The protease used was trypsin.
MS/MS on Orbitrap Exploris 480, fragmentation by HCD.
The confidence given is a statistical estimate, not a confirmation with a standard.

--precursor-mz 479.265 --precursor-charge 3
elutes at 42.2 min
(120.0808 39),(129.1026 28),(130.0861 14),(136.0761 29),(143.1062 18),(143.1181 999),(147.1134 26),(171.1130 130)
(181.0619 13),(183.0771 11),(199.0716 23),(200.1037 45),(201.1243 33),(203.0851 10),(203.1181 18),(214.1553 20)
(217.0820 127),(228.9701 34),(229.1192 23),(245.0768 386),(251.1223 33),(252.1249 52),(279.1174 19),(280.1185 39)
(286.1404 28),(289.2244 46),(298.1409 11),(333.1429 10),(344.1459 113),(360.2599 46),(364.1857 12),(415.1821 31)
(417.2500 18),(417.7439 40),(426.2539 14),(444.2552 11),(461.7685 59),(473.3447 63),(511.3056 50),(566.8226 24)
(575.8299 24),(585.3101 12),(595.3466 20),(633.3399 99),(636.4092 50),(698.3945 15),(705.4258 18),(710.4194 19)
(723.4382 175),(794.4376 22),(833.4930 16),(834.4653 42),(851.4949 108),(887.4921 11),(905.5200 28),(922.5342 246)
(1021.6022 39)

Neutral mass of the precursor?
The value is 1434.773 Da, the product of (m/z − 1.00728) and 3.

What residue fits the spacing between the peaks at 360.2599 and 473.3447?
Delta = 113.0848; match: leucine or isoleucine (L/I) (residue mass 113.0841).

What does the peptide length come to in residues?
Length: 13 residues.

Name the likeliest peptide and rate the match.
GIDEVAQSYLAK[Methyl]K (probable)

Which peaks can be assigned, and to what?
y1 = 147.1134, y2 = 289.2244, y3 = 360.2599, y4 = 473.3447, y5 = 636.4092, y6 = 723.4382, y7 = 851.4949, y7++ = 426.2539, y8 = 922.5342, y8++ = 461.7685, y9 = 1021.6022, y9++ = 511.3056, y10++ = 575.8299, y11++ = 633.3399, b2 = 171.1130, b3 = 286.1404, b4 = 415.1821, y1-H2O = 129.1026, y1-NH3 = 130.0861, y6-H2O = 705.4258, y7-H2O = 833.4930, y7-NH3 = 834.4653, y7-H2O++ = 417.2500, y7-NH3++ = 417.7439, y8-NH3 = 905.5200, y10-H2O++ = 566.8226, a2 = 143.1181, internal-AQ = 200.1037, internal-ID-CO = 201.1243, internal-AK[Methyl] = 214.1553, internal-DE-CO = 217.0820, internal-ID = 229.1192, internal-DE = 245.0768, internal-DEV = 344.1459, internal-SYL = 364.1857, Y immonium = 136.0761